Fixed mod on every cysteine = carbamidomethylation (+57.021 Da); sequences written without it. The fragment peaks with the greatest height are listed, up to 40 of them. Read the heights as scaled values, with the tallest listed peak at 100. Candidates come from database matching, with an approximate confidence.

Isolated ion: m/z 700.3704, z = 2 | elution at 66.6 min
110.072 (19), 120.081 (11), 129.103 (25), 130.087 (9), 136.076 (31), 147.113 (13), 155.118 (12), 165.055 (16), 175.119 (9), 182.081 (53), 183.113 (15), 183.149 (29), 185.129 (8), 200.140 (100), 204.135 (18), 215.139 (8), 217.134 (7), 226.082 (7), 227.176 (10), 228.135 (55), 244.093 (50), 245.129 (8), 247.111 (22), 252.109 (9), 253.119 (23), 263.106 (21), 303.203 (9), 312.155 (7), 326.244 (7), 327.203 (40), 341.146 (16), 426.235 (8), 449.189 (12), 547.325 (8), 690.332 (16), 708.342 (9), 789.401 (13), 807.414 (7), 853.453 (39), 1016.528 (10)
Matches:
1) NLVIQHNNTIAY: 0.60
Fragment ions: 110.07 = Imm-H; 136.08 = Imm-Y; 182.08 = y1; 185.13 = IA internal; 200.14 = a2; 215.14 = TI internal; 228.14 = b2; 252.11 = HN internal; 253.12 = y2; 326.24 = LVI internal; 327.20 = b3; 1016.53 = b9-H2O

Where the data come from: The sample under study is from Staphylococcus aureus. The digesting enzyme was trypsin. Note that the instrument was Q Exactive HF.